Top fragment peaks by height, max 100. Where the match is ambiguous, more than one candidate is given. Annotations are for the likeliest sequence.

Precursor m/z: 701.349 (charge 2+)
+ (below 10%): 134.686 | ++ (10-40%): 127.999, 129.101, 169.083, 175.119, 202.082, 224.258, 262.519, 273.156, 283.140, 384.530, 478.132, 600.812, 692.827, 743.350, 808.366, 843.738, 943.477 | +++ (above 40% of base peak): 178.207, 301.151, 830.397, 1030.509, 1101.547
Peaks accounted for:
  175.119 y1 +R
  830.397 y7
  943.477 y8 +I
  1030.509 y9 +S
  1101.547 y10 +A
  600.812 y11(2+) +V
  202.082 b2 +NS
  301.151 b3 +V
  283.140 b3-18
  273.156 a3
Interpretation: NSVASISTC(+57.02)HGLR, very high, 99%
Explained intensity: 67%; Bonds covered: 6 of 12; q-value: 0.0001; Protein: ADAM like decysin 1 (ADAMDEC1, F7GJP1); Order not shown by the fragments: N1-S2, S7-L12

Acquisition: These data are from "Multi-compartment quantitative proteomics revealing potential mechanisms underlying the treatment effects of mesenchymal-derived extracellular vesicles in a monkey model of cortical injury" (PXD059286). The sample was prepared from Macaca mulatta. Aged female rhesus monkeys received a cortical injury to the hand area of primary motor cortex and were given intravenous vehicle (PBS) or mesenchymal stromal cell-derived extracellular vesicles; brain tissue, CSF and plasma proteomes were profiled over time. These runs are depleted plasma collected 14 days after injury, before the second infusion, from six monkeys. Recorded for this sample: material: depleted plasma; health: cortical injury of primary motor cortex; time: 14 days after injury (before second infusion). Digestion was done with trypsin. Spectra from Orbitrap Fusion Lumos, fragmentation method HCD.